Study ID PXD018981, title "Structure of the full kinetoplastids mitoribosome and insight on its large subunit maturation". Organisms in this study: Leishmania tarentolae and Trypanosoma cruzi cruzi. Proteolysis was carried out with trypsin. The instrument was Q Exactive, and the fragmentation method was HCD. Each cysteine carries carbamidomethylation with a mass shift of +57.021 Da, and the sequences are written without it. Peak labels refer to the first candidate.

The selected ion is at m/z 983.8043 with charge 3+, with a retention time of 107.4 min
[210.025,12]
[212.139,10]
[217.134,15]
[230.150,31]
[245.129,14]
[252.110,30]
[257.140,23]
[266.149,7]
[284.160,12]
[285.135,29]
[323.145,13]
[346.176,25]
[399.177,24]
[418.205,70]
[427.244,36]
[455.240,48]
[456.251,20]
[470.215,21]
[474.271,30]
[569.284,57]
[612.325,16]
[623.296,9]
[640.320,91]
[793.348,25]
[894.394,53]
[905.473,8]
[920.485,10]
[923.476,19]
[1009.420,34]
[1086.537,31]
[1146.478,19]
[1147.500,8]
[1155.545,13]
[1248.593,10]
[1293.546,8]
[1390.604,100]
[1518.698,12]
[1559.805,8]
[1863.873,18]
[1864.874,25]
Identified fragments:
| m/z | ion |
|---|---|
| 212.14 | internal-TK-H2O |
| 217.13 | internal-PF-CO |
| 230.15 | internal-TK |
| 245.13 | internal-PF |
| 252.11 | internal-HN |
| 257.14 | internal-FH-CO |
| 266.15 | internal-PSV-H2O |
| 284.16 | internal-PSV |
| 285.14 | internal-FH |
| 323.15 | internal-HNA |
| 346.18 | internal-PFT |
| 399.18 | internal-FHN |
| 418.21 | y3 |
| 427.24 | a4 |
| 455.24 | b4 |
| 470.22 | internal-FHNA |
| 474.27 | internal-PFTK |
| 569.28 | b5 |
| 612.33 | a6 |
| 623.30 | b6-NH3 |
| 640.32 | b6 |
| 793.35 | y6 |
| 894.39 | y7 |
| 923.48 | b9 |
| 1009.42 | y8 |
| 1086.54 | b10 |
| 1146.48 | y9 |
| 1155.55 | y19^2 |
| 1293.55 | y10 |
| 1390.60 | y11 |
| 1518.70 | y12 |
| 1559.81 | b14 |
| 1863.87 | y15 |
| 1864.87 | y15 13C |
Call: AVFHNAPSVYPFTKPFHDTPYDQDR (0.99)
Modified residues: none | Precursor mass error: +1.0 ppm | Matched intensity: 94% | Backbone bonds with an ion: 13 of 24 | From protein: Uncharacterized protein (LtaPh_3637500, A0A640KV49) | Protein positions: 10-34 | Species: Leishmania tarentolae | Specificity: one end was not made by the enzyme | Residues the ladder does not order: A1-H4, P7-V9, P11-T13, P20-D22, Q23-R25